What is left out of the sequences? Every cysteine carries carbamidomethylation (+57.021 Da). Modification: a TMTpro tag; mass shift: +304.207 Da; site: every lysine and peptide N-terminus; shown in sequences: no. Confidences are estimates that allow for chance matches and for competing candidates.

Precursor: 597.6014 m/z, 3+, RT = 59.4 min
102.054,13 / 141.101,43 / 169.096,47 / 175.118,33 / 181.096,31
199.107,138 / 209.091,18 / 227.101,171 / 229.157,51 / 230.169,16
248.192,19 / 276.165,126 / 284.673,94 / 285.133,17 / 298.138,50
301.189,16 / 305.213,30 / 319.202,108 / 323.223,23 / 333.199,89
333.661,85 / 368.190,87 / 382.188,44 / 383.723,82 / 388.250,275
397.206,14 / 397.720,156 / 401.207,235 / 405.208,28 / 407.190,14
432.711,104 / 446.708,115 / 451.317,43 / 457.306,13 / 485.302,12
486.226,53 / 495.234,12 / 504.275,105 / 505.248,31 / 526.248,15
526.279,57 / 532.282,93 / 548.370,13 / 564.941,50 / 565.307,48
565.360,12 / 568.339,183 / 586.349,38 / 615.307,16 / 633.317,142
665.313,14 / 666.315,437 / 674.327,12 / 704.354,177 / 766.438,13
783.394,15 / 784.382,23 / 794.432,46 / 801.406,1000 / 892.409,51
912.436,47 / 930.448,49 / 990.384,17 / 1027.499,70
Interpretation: T[+79.9663]PT[+79.9663]PEPAEVETR
Match probability: 99%
Elemental formula: C64[13C]7H118N16[15N]2O31P2
Calculated monoisotopic mass: 1789.7861 Da
Precursor error: -2.1 ppm
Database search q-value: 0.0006
Order not fixed by the main ion series: P2-T3
Peaks accounted for: 102.054: E immonium, 141.101: int PA-CO, 169.096: int PA, 175.118: y1, 199.107: int PE-CO, 209.091: int PE-H2O, 227.101: int PE, 276.165: y2, 298.138: int EPA, 305.213: intact tag, 397.206: int PAEV, 401.207: y7++, 405.208: y3, 485.302: b2-H3PO4, 486.226: b1, 504.275: y4, 505.248: y9-H2O++, 526.248: int PAEVE, 564.941: precursor-H3PO4+++, 615.307: y5-H2O, 633.317: y5, 666.315: b3-H3PO4, 704.354: y6, 783.394: y7-H2O, 784.382: y7-NH3, 801.406: y7, 892.409: b5-H3PO4, 912.436: y8-H2O, 930.448: y8, 990.384: b5, 1027.499: y9

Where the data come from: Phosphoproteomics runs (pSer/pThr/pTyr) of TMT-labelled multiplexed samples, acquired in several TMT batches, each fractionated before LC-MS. Protein cleavage by trypsin. Which fragmentation method? HCD.